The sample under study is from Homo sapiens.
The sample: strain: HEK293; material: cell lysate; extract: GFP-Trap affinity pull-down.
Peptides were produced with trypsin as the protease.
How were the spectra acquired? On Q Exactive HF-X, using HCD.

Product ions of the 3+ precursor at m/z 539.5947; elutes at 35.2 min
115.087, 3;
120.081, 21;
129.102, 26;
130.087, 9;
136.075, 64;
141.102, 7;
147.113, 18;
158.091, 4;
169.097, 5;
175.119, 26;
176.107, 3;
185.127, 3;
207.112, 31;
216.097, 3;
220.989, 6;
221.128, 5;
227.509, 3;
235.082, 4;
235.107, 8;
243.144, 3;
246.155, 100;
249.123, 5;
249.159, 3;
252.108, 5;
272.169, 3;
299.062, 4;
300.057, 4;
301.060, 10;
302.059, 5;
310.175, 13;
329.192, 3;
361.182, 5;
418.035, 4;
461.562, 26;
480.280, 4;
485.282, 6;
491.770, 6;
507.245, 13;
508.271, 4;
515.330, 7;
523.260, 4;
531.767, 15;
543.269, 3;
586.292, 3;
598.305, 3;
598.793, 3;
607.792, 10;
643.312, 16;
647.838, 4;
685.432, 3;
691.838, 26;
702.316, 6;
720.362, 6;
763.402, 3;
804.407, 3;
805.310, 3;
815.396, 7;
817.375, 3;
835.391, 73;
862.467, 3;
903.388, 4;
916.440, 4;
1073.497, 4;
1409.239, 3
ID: YAPAEGNRYDGIYK, probability 0.99
Modified residues: none
Formula: C73H105N19O23
Theoretical neutral mass: 1615.7631 Da
Share of listed intensity explained: 37%
Bond coverage: 7 of 13
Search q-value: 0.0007
Protein: E3 ubiquitin-protein ligase UHRF1 (UHRF1, Q96T88)
Organism: Homo sapiens
Measured neutral mass: 1615.762 Da
Peaks accounted for: y1 = 147.113, y2 = 310.175, y4 = 480.280, y9++ = 543.269, y10++ = 607.792, y11++ = 643.312, y12++ = 691.838, y12+++ = 461.562, b2 = 235.107, y1-H2O = 129.102, y1-NH3 = 130.087, y10-H2O++ = 598.793, a2 = 207.112, imm Y = 136.075